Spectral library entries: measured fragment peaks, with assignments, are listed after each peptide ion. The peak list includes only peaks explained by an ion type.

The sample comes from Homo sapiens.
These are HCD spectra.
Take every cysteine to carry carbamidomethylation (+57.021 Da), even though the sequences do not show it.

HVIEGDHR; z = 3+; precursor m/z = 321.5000
peak(110.066, 379) "b2-H2O++"
peak(110.073, 8647) "immonium H"
peak(156.594, 2683) "y2++"
peak(175.121, 3069) "y1"
peak(185.167, 3459) "internal-VI-CO"
peak(209.142, 4880) "a2"
peak(213.162, 595) "internal-VI"
peak(214.109, 417) "y3++"
peak(237.137, 5087) "b2"
peak(242.620, 2140) "y4++"
peak(294.171, 453) "y2-H2O"
peak(298.134, 520) "y5-H2O++"
peak(312.181, 9999) "y2"
peak(315.499, 1867) "parent-H2O+++"
peak(332.211, 4123) "b3-H2O"
peak(350.222, 2541) "b3"
peak(363.684, 443) "y6++"
peak(427.204, 449) "y3"
peak(466.219, 476) "y4-H2O"
peak(479.265, 505) "b4"
peak(484.234, 2412) "y4"
peak(595.262, 1578) "y5-H2O"
peak(613.272, 2453) "y5"
peak(651.313, 566) "b6"
peak(726.359, 431) "y6"
Estimated probability: 99%